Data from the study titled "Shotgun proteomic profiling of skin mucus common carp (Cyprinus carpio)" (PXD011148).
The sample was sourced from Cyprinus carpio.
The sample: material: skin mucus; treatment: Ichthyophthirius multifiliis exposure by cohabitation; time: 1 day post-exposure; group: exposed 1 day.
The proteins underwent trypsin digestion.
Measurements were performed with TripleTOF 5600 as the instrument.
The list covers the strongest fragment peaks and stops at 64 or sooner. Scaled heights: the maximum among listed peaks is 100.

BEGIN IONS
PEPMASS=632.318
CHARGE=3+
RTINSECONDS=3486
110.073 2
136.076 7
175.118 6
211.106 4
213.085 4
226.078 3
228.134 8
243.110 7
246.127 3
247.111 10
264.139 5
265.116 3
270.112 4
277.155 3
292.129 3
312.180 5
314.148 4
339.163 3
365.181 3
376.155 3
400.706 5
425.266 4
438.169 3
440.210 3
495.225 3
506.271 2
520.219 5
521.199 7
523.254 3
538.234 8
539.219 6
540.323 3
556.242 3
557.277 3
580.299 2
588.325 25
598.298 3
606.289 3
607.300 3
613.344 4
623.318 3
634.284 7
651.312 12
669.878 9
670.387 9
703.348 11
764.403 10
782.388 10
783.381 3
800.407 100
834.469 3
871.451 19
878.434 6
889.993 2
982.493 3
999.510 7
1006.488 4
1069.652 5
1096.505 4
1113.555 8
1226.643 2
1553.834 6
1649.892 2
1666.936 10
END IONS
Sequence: QYYTLLNQAPDYLHR
Posterior probability: 99%
Modifications: none; Elemental formula: C87H127N23O25; Cleavages seen: 12 of 14; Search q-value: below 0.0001
Annotated peaks:
- H immonium, 110.073
- Y immonium, 136.076
- y1, 175.118
- internal PD, 213.085
- internal LN, 228.134
- internal NQ, 243.110
- a2, 264.139
- internal YL, 277.155
- b2, 292.129
- y2, 312.180
- internal NQA, 314.148
- y6 2+, 400.706
- y3, 425.266
- b3-NH3, 438.169
- b4-H2O, 538.234
- b4-NH3, 539.219
- b4, 556.242
- y9 2+, 557.277
- y4, 588.325
- b5-H2O, 651.312
- y5, 703.348
- b6-H2O, 764.403
- y6-H2O, 782.388
- y6-NH3, 783.381
- y6, 800.407
- y7, 871.451
- b7-H2O, 878.434
- y8-NH3, 982.493
- y8, 999.510
- b8-H2O, 1006.488
- y9-NH3, 1096.505
- y9, 1113.555
- y10, 1226.643